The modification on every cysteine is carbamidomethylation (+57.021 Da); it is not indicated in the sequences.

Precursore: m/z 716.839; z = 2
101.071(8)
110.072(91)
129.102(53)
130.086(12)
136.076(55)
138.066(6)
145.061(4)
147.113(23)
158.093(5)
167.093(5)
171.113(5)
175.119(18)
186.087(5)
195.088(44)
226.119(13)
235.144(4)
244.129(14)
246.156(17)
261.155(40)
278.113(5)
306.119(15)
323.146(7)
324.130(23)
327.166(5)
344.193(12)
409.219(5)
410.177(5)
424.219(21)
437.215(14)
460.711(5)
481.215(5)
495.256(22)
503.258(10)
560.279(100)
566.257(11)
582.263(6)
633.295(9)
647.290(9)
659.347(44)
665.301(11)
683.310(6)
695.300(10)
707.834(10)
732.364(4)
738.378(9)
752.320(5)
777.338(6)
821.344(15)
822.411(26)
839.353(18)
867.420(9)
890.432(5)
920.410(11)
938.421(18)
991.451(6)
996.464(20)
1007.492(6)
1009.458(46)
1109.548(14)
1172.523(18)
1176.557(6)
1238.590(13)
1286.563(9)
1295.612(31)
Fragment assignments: 147.11 [y1 +K], 261.16 [y2 +N], 424.22 [y3 +Y], 495.26 [y4 +A], 738.38 [y7 +GSV], 867.42 [y8 +E], 996.46 [y9 +E], 1109.55 [y10 +I], 1238.59 [y11 +E], 1295.61 [y12 +G], 195.09 [b2 +HG], 324.13 [b3 +E], 437.22 [b4 +I], 566.26 [b5 +E], 695.30 [b6 +E], 752.32 [b7 +G], 839.35 [b8 +S], 938.42 [b9 +V], 1009.46 [b10 +A], 1172.52 [b11 +Y], 1286.56 [b12 +N], 129.10 [y1-H2O], 130.09 [y1-NH3], 244.13 [y2-NH3], 306.12 [b3-H2O], 821.34 [b8-H2O], 920.41 [b9-H2O], 460.71 [b9-H2O++], 991.45 [b10-H2O], 167.09 [a2], 409.22 [a4], 707.83 [precursor-H2O++], 145.06 [internal GS], 171.11 [internal VA], 278.11 [internal YN], 110.07 [imm H], 136.08 [imm Y]
Putative peptide: HGEIEEGSVAYNK
Confidence: 0.99
PTMs: none; Formula: C61H93N17O23; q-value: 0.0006; Order not fixed by the main ion series: none

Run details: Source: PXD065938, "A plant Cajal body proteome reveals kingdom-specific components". Sample origin: Nicotiana benthamiana. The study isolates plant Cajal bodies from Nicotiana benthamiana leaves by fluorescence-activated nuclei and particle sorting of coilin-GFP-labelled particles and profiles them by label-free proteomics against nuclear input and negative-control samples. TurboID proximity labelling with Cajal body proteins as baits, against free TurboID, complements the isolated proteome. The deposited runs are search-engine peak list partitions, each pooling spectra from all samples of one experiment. Sample conditions: material: leaf; extract: streptavidin-enriched biotinylated proteins; treatment: biotin labelling; method: Q Exactive HF, top7; pooled peak list. For digestion, trypsin was used. Charge deconvolution was applied to those fragments whose charge was readable.